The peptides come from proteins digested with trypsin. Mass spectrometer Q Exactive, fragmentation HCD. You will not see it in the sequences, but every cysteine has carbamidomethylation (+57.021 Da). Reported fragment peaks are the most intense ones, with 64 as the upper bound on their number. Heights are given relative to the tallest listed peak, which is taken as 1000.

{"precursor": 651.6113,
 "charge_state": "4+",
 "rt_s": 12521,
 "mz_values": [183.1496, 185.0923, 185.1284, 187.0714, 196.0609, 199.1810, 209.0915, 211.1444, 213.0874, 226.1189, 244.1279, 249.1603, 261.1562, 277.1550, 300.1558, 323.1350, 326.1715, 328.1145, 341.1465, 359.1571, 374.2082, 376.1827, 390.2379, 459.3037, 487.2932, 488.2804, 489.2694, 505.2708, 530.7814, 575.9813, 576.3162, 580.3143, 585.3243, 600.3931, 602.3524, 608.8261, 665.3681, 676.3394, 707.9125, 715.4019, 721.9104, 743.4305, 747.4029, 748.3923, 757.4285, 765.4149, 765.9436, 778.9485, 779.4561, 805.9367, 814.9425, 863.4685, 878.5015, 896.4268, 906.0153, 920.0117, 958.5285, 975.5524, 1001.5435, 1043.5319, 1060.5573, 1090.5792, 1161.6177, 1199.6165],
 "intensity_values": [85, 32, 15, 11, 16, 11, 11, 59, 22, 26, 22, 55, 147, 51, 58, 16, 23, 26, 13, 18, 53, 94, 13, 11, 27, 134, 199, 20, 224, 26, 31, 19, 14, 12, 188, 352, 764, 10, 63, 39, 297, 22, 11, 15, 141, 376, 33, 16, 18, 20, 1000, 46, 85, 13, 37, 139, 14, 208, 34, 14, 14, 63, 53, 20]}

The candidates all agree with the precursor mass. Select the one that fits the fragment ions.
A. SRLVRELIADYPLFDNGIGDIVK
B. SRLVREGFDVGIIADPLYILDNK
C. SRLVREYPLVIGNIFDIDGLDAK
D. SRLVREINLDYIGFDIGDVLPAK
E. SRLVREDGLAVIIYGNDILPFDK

SRLVREGFDVGIIADPLYILDNK, option B. Ion matches (b and y): 0 for A, 22 for B, 1 for C, 1 for D and 0 for E.

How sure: 0.99
Interpreted peaks: 183.1496 = internal-PL-28, 185.0923 = internal-DP-28, 185.1284 = internal-IA, 187.0714 = internal-EG, 211.1444 = internal-PL, 213.0874 = internal-DP, 244.1279 = y2-17, 249.1603 = internal-LY-28, 261.1562 = y2, 277.1550 = internal-LY, 300.1558 = internal-IAD, 326.1715 = internal-DPL, 359.1571 = y3-17, 374.2082 = y6-18(2+), 376.1827 = y3, 390.2379 = internal-LYI, 487.2932 = internal-PLYI, 488.2804 = y8(2+), 489.2694 = y4, 530.7814 = b9(2+), 575.9813 = b16(3+), 576.3162 = b16(3+) M+1, 580.3143 = b10(2+), 585.3243 = y5-17, 602.3524 = y5, 608.8261 = b11(2+), 665.3681 = b12(2+), 715.4019 = internal-PLYILD, 721.9104 = b13(2+), 747.4029 = y6-18, 748.3923 = y6-17, 757.4285 = b14(2+), 765.4149 = y6, 805.9367 = b15-18(2+), 814.9425 = b15(2+), 863.4685 = b16(2+), 878.5015 = y7, 920.0117 = b17(2+), 958.5285 = y8-17, 975.5524 = y8, 1001.5435 = b18(2+), 1043.5319 = b9-17, 1060.5573 = b9, 1090.5792 = y9, 1161.6177 = y10, 1199.6165 = b11-17